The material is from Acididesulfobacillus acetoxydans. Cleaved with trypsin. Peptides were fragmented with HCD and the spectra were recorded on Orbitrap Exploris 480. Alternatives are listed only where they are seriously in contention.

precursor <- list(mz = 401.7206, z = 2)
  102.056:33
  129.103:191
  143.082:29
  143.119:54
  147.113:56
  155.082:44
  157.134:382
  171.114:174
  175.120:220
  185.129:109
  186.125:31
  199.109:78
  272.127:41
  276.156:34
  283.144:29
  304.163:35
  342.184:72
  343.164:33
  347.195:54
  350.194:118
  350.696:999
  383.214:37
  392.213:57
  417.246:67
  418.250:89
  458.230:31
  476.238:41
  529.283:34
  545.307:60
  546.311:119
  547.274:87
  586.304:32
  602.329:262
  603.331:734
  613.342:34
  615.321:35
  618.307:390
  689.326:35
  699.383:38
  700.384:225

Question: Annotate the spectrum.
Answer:
mz,ion
147.113,y1 +K
276.156,y2 +E
347.195,y3 +A
476.238,y4 +E
547.274,y5 +A
618.307,y6 +A
185.129,b2 +AL
129.103,y1-H2O
458.230,y4-H2O
157.134,a2
272.127,internal AAE
343.164,internal AAEA
102.056,imm. E

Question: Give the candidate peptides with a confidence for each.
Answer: ALAAEAEK 0.99
Likely interfering peptide: TPGQIER, 2+, precursor 400.72. Ions: y1 175.120, b2 199.109, y2 304.163, y3 417.246, y4 545.307, y5 602.329, y6 699.383